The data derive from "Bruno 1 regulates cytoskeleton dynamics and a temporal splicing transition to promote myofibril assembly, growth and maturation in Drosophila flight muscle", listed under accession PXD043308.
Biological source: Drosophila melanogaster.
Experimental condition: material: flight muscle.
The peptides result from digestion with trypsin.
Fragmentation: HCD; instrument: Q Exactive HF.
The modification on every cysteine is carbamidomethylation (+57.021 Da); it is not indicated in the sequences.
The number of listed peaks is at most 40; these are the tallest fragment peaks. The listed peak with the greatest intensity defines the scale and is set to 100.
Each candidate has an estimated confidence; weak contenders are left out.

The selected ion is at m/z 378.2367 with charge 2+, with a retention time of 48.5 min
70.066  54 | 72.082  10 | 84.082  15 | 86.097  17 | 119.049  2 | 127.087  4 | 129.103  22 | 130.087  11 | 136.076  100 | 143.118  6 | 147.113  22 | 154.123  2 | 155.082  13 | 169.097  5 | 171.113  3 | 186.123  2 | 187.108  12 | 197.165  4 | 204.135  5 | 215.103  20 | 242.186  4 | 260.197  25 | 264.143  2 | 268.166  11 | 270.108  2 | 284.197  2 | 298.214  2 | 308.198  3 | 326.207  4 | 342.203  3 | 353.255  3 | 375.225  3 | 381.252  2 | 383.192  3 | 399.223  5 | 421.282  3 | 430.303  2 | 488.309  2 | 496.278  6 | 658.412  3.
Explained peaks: 147.113 y1, 260.197 y2, 375.225 y3, 488.309 y4, 658.412 y6, 155.082 b2, 268.166 b3, 381.252 b4, 496.278 b5, 129.103 y1-H2O, 130.087 y1-NH3, 242.186 y2-H2O, 127.087 a2, 353.255 a4, 143.118 internal GL-CO, 171.113 internal GL, 284.197 internal GLL, 342.203 internal LLD, 399.223 internal GLLD, 70.066 imm. P, 84.082 imm. K-NH3, 86.097 imm. L/I
Peptide matches:
1. PGLLDLK, probability 0.95
Modified residues: none
Molecular formula: C35H62N8O10
Monoisotopic mass: 754.4589 Da
Error: -0.1 ppm
Explained intensity: 56%
Cleavages seen: 6 of 6
Order taken from the database: none